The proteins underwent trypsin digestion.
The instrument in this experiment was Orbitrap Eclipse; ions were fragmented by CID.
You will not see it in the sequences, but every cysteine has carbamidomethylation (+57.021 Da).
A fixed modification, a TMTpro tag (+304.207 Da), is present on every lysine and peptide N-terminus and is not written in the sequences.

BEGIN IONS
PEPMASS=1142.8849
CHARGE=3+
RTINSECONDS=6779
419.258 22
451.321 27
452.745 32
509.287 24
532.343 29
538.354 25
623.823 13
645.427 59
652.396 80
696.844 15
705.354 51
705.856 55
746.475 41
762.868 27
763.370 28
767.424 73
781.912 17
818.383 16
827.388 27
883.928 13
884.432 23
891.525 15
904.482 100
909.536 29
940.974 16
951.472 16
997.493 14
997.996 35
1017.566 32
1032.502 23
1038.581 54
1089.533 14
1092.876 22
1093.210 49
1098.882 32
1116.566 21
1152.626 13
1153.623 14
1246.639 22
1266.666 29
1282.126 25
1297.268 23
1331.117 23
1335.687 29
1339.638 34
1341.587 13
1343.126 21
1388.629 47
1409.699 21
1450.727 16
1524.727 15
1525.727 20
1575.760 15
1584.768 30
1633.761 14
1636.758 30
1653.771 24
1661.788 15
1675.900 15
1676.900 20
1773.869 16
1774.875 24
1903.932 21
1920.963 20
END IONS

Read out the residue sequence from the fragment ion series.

The precursor is at m/z 1142.8849, its charge is 3+, and its neutral mass is 3425.633 Da.

We read the y series from the C-terminus, starting from water plus a proton (19.018):
y1 451.321: +432.303 = K(+304.21)
y2 538.354: +87.033 = S
y3 652.396: +114.042 = N
y4 767.424: +115.028 = D
y5 904.482: +137.058 = H
y6 1017.566: +113.084 = L/I
y8 1246.639: +229.073 = a gap that could be D + N
y9 1409.699: +163.060 = Y
y10 1524.727: +115.028 = D
y11 1653.771: +129.044 = E
Remaining mass between the last y ion and MH+: 1772.87 = a gap that this step does not resolve

The b series is read from the N-terminus and starts from a proton (1.007):
b1 419.258: +418.251 = N with the terminal +304.21
b2 532.343: +113.085 = L/I
b3 645.427: +113.084 = L/I
b4 746.475: +101.048 = T
b5 909.536: +163.061 = Y
b6 1038.581: +129.045 = E
b7 1152.626: +114.045 = N
b8 1266.666: +114.040 = N
b(n) 1773.869: +507.203 = a gap that this step does not resolve

These singly charged ions give only part of the sequence: NLLTYENN[507.203]EDY[229.073]LHDNSK. L is written for L/I.

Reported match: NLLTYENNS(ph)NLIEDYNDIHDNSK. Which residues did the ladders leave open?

S(ph)NLI weighs 507.209, for the gap of 507.203.
ND weighs 229.070, for the gap of 229.073.
The whole peptide comes to 3425.627 Da, against 3425.633 measured.

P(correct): 0.99
Matched peaks: 419.258 = b1, 451.321 = y1, 452.745 = y5(2+), 509.287 = y6(2+), 532.343 = b2, 538.354 = y2, 623.823 = y8(2+), 645.427 = b3, 652.396 = y3, 696.844 = y9-17(2+), 705.354 = y9(2+), 705.856 = y9(2+)+i, 746.475 = b4, 762.868 = y10(2+), 763.370 = y10(2+)+i, 767.424 = y4, 818.383 = y11-18(2+), 827.388 = y11(2+), 883.928 = y12(2+), 884.432 = y12(2+)+i, 891.525 = b5-18, 904.482 = y5, 909.536 = b5, 997.493 = y14(2+), 1017.566 = y6, 1038.581 = b6, 1152.626 = b7, 1153.623 = b7+i, 1246.639 = y8, 1266.666 = b8, 1335.687 = b9-98, 1409.699 = y9, 1524.727 = y10, 1525.727 = y10+i, 1636.758 = y11-17, 1653.771 = y11, 1675.900 = b12-98, 1676.900 = b12-98+i, 1773.869 = b12, 1774.875 = b12+i